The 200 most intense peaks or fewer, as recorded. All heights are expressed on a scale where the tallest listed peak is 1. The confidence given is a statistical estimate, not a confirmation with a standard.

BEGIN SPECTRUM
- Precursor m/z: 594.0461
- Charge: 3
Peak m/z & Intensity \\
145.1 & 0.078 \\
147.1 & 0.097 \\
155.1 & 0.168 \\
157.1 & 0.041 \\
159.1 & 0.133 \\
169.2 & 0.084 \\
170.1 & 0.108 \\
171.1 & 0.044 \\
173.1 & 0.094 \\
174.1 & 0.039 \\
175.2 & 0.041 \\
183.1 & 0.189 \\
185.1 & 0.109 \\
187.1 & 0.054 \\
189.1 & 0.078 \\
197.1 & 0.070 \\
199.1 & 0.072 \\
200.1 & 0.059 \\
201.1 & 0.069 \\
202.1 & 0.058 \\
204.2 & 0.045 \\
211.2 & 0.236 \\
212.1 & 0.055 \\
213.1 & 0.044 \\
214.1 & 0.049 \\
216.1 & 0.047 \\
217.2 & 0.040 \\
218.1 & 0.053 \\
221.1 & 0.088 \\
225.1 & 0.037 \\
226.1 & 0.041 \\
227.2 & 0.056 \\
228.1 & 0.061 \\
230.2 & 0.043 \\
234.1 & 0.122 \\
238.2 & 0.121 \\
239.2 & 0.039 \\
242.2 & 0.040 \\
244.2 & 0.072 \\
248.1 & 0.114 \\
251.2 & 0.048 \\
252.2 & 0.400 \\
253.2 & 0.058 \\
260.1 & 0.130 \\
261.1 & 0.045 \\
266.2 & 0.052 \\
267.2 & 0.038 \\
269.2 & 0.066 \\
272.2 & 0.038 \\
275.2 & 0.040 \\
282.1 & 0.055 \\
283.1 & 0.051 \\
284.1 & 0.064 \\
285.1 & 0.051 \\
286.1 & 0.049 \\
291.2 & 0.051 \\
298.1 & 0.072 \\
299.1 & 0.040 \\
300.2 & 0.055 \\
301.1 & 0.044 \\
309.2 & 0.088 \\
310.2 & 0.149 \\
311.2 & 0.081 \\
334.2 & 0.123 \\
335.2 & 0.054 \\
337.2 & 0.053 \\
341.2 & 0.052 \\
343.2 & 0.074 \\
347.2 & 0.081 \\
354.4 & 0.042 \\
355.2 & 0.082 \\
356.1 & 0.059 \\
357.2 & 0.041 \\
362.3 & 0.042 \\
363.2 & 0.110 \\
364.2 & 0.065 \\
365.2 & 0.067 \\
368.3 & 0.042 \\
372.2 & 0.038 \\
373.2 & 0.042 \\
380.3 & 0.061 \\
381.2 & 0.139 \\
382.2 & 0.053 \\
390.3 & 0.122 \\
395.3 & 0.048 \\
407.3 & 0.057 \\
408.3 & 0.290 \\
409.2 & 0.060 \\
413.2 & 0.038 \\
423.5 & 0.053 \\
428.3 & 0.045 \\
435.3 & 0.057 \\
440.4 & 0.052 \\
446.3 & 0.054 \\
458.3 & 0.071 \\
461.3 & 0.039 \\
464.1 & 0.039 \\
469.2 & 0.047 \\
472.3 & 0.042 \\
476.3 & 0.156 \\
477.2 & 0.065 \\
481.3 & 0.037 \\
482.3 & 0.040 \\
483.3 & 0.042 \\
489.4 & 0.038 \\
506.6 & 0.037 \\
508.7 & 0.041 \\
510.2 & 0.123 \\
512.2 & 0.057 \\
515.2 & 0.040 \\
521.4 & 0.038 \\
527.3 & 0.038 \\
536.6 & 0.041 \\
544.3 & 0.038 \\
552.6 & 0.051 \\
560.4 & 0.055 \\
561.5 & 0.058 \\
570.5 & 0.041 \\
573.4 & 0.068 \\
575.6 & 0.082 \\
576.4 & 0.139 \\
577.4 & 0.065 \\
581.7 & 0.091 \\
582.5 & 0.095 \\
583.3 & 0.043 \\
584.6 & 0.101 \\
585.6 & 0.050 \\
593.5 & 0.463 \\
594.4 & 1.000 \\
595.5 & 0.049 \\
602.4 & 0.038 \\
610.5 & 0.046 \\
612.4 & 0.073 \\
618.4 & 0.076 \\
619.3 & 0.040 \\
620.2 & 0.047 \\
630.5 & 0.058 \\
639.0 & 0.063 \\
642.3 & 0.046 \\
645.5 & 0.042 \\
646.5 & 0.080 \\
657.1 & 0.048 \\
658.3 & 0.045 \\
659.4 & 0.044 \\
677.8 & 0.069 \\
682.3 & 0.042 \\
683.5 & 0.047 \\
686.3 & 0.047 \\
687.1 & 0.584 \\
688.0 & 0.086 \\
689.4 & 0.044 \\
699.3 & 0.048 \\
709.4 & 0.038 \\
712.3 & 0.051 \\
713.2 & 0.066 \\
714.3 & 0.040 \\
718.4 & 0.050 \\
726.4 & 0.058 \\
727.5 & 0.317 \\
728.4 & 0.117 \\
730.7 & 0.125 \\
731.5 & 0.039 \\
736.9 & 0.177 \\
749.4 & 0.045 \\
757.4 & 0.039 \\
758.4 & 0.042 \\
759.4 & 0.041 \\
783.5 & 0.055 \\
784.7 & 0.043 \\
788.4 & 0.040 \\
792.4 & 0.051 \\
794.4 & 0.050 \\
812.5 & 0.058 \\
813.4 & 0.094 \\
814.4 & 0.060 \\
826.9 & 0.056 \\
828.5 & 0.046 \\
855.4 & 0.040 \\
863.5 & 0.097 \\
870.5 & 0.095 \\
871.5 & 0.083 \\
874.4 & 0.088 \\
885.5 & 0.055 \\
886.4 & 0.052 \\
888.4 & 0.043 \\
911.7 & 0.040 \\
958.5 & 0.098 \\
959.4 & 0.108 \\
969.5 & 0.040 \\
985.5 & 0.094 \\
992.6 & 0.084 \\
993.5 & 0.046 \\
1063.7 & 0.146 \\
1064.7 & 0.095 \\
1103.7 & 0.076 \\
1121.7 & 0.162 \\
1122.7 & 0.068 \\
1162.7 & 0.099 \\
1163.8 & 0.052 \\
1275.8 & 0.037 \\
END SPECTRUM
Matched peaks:
- a2, 145.1
- b2, 173.1
- y2-18, 234.1
- y2, 252.2
- b3-18, 291.2
- b3, 309.2
- y3-18, 363.2
- y3, 381.2
- b4-18, 390.3
- b4, 408.3
- b4 13C, 409.2
- b10^2, 527.3
- y5-18, 612.4
- b6, 618.4
- b6 13C, 619.3
- y12^2, 687.1
- y6-18, 709.4
- y6, 727.5
- y6 13C, 728.4
- y13^2, 736.9
- y7, 863.5
- y8, 992.6
- y8 13C, 993.5
- y9, 1063.7
- y9 13C, 1064.7
- y10, 1162.7
- y10 13C, 1163.8
- y11, 1275.8
Putative peptide: ATK(+8.01)VPLVAEK(+8.01)PLK(+8.01)EPK(+8.01) - firm
PTMs: a heavy SILAC label on K3, a heavy SILAC label on K10, a heavy SILAC label on K13 and a heavy SILAC label on K16; Precursor error: -0.6 ppm; Protein match: Glycine--tRNA ligase (GARS1, P41250); Species: Homo sapiens

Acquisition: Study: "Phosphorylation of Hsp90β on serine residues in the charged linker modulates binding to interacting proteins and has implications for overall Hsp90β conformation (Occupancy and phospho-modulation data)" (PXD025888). Taxonomy: Homo sapiens. The data come from Orbitrap Fusion. Low-resolution MS/MS; allow 0.5 m/z on fragment masses.